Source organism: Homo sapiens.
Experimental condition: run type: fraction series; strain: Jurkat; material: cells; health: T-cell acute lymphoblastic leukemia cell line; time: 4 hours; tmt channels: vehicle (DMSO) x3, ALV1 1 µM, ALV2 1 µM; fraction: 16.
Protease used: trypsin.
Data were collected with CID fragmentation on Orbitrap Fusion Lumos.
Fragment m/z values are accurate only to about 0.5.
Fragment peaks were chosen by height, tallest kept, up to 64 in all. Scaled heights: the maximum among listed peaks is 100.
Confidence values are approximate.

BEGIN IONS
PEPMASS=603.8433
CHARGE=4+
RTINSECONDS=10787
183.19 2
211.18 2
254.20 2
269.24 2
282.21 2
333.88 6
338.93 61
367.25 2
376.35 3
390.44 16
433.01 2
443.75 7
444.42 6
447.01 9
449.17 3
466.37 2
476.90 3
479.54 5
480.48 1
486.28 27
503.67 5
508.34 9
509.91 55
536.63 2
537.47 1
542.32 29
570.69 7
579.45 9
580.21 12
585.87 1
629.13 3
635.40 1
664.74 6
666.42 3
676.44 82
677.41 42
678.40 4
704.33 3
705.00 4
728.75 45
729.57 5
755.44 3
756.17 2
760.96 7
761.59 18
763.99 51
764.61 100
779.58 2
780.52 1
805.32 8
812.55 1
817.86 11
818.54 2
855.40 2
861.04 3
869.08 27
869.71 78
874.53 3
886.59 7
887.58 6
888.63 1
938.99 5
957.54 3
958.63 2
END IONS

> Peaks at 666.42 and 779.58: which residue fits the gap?
Gap: 113.16 | Match: leucine or isoleucine (L/I) | Residue mass: 113.08

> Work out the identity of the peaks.
ion	m/z
b4^2+	333.88
y5^2+	338.93
b5^2+	390.44
b6^2+	447.01
b2	466.37
b11^3+	486.28
y3	508.34
b12^3+	509.91
b13^3+	542.32
y4	579.45
b9^2+	629.13
b10^2+	664.74
b4	666.42
y5	676.44
y5 M+1	677.41
b11^2+	728.75
y13^2+	760.96
b12^2+	763.99
b5	779.58
b5 M+1	780.52
y14^2+	817.86
b14^2+	869.08
y7	886.59
y8	957.54
y8 M+1	958.63

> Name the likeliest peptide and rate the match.
(+229.16)-HVAELLINHAQAPIPAWFR
Certainty: very strong

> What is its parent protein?
Unhealthy ribosome biogenesis protein 2 homolog (URB2, Q14146), residues 392 to 410.